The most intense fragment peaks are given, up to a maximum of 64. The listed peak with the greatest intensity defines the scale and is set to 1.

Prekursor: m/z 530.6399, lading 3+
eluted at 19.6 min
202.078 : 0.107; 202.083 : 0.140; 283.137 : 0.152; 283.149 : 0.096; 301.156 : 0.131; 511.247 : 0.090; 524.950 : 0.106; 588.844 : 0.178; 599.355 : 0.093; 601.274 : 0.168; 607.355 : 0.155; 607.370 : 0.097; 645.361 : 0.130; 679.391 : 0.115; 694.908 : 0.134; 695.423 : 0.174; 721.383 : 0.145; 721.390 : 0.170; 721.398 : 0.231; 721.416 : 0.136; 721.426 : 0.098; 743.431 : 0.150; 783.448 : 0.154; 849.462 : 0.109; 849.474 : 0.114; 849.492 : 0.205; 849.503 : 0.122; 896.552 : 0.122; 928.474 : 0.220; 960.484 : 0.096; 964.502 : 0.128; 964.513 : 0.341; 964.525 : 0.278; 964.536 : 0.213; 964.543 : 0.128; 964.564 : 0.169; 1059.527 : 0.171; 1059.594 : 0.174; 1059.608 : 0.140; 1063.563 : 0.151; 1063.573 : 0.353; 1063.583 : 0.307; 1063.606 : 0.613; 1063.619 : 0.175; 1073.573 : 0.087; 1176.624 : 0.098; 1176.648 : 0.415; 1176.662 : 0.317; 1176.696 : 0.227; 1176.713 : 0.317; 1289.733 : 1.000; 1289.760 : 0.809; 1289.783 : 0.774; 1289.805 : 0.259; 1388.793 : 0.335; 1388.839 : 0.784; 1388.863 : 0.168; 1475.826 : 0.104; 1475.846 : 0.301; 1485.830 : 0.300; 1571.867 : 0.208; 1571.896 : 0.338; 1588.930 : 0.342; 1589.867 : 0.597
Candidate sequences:
1) NSVIIVDKNGRLVY 99%
Modified residues: none | Molecular formula: C71H120N20O21 | Intensity explained: 27% | Backbone bonds with an ion: 9 of 13 | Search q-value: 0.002 | Source protein: Transferrin receptor protein 1 (TFRC, P02786) | Species: Homo sapiens | Measured neutral mass: 1588.898 Da | Residues the ladder does not order: G10-Y14
What each peak is:
202.083 → b2
283.137 → b3-H2O
301.156 → b3
588.844 → y10++
607.355 → y5
694.908 → y12++
721.398 → y6
849.492 → y7
964.525 → y8
1063.583 → y9
1176.662 → y10
1289.760 → y11
1388.839 → y12
1475.846 → y13

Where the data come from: Sample origin: Homo sapiens. The sample: run type: fraction series; strain: IHW09023; material: HLA-homozygous B lymphoblastoid cells; medium: RPMI with 15% fetal bovine serum and sodium pyruvate; extract: HLA-DQ-bound peptides (SPVL3 antibody affinity eluate); fraction: RP-HPLC fraction 21. Peptides analyzed as is, no protease digest. Tandem mass spectra were obtained on TripleTOF 5600.